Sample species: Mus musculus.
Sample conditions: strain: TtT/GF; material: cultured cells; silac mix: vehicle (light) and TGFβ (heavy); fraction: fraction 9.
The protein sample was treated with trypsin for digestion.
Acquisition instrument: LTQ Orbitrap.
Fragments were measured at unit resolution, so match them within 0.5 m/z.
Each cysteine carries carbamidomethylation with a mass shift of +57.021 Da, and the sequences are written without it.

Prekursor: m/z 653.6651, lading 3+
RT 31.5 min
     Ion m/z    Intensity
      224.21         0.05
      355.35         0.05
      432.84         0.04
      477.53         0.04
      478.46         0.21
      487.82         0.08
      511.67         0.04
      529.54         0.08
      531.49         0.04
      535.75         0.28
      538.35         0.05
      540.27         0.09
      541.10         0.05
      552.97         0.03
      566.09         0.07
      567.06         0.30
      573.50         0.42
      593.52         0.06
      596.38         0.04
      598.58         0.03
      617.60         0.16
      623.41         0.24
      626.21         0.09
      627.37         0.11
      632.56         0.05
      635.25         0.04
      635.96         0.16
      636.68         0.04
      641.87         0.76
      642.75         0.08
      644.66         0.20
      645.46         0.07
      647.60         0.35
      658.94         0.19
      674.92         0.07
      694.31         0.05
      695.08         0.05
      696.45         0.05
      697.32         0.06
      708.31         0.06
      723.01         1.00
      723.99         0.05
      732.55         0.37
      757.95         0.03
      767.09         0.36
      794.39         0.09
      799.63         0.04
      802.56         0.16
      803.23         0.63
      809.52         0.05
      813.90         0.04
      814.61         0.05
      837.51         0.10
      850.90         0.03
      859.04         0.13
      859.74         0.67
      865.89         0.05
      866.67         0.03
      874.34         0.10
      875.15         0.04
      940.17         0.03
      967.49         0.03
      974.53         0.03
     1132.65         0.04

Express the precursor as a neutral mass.
First m/z − 1.00728, then × 3: 1957.973 Da.

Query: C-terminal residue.
Arginine [R].

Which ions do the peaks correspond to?
478.46 -> y_3, 708.31 -> y_5, 837.51 -> y_6, 974.53 -> y_7, 487.82 -> y_7(2+), 538.35 -> y_8(2+), 1132.65 -> y_9, 567.06 -> y_9(2+), 623.41 -> y_10(2+), 658.94 -> y_11(2+), 694.31 -> y_12(2+), 723.01 -> y_13(2+), 803.23 -> y_14(2+), 535.75 -> y_14(3+), 859.74 -> y_15(2+), 573.50 -> y_15(3+), 355.35 -> b_3, 224.21 -> b_2-18, 696.45 -> b_7-18, 697.32 -> b_7-17, 967.49 -> b_10-18, 617.60 -> b_12-18(2+), 732.55 -> b_14-18(2+), 626.21 -> b_12(2+) or b_6-17, 647.60 -> p-18(3+)

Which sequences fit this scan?
QLLCGAAIGTHEDDK(+6)YR(+6)
Reliability: confident